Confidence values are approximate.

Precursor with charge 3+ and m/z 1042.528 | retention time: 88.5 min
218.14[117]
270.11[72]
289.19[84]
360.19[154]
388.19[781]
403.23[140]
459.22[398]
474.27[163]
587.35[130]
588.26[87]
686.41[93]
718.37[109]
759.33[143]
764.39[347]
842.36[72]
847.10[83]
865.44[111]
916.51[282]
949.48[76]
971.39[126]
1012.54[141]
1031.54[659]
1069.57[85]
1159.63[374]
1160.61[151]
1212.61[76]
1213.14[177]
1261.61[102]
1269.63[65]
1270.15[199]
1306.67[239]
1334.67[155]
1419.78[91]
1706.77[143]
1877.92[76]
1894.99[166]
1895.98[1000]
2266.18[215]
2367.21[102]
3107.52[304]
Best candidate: [Gln->pyro-Glu]-QYLAENGTEIKPYTDLFKDTEVLANAAK [0.99]
Modifications: cyclisation to pyroglutamate on the N-terminus | Molecular formula: C141H217N33O47 | Calculated mass: 3124.5605 Da | Bond coverage: 16 of 27 | Protein match: Probable Xaa-Pro aminopeptidase P (SMACR_08089, A0A8S8ZKU6) | Position in protein: 315-342
Annotated peaks: y_3 at 289.19, y_4 at 403.23, y_5 at 474.27, y_6 at 587.35, y_7 at 686.41, y_9 at 916.51, y_10 at 1031.54, y_11 at 1159.63, y_13 at 1419.78, y_17 at 1895.98, y_18++ at 1012.54, y_20 at 2266.18, y_21 at 2367.21, y_23++ at 1269.63, b_3 at 388.19, b_4 at 459.22, b_5 at 588.26, b_7 at 759.33, b_15 at 1706.77, b_8-H2O at 842.36, b_11-H2O at 1212.61, b_22-NH3++ at 1261.61, a_3 at 360.19

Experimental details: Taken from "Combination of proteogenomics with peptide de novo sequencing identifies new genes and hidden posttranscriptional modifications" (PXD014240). The sample derives from Sordaria macrospora. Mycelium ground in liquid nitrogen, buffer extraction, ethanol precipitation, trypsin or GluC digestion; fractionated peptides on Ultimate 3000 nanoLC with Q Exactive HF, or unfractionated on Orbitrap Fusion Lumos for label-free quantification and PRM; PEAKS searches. Recorded for this sample: strain: R19027 (wild type); genotype: wild type; genome: PRJNA391581; material: mycelium; time: 7 days; medium: BMM liquid medium; method: trypsin digestion, pH 8. The proteins had been digested by trypsin.